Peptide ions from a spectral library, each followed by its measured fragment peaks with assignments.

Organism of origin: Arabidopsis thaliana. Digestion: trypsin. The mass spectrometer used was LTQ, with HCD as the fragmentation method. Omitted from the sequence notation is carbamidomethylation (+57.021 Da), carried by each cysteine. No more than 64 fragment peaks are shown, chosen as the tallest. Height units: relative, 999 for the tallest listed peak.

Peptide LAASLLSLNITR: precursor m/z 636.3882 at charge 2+
101.071 103
102.055 63
110.071 78
120.081 246
129.102 113
130.086 71
132.102 56
133.086 123
136.076 161
147.101 115
147.113 138
157.133 551 a2
159.076 96 internal AS
159.091 64
173.128 118 internal SL-CO
175.119 189 y1
183.113 60 internal SL-H2O
183.149 56
185.128 974 b2
185.165 82
187.144 201 internal IT-CO
199.180 224 internal LL-CO
201.123 175 internal SL
211.144 95
212.103 62 internal AAS-H2O
215.139 98 internal IT
227.175 138 internal LL
228.135 59 internal LN
230.113 74 internal AAS
231.113 82
249.123 55
254.149 230 internal ASL-H2O
256.165 219 b3
272.159 137 internal ASL
276.166 95 y2
296.196 129 internal SLL-H2O
314.208 64 internal SLL
315.203 62 a4
325.187 290 b4-H2O
343.198 219 b4
367.234 192
368.232 63
375.206 123
385.245 92 internal ASLL
393.252 58
410.278 66
411.262 74
428.294 91
438.272 123 b5-H2O
456.282 107 b5
503.294 186 y4
512.318 73
545.295 166
616.378 232 y5
627.395 68
703.409 999 y6
816.493 912 y7
855.395 57
929.576 273 y8
1016.609 362 y9
1087.646 355 y10
1089.621 68
1158.686 76 y11
1159.669 55
Certainty: 0.99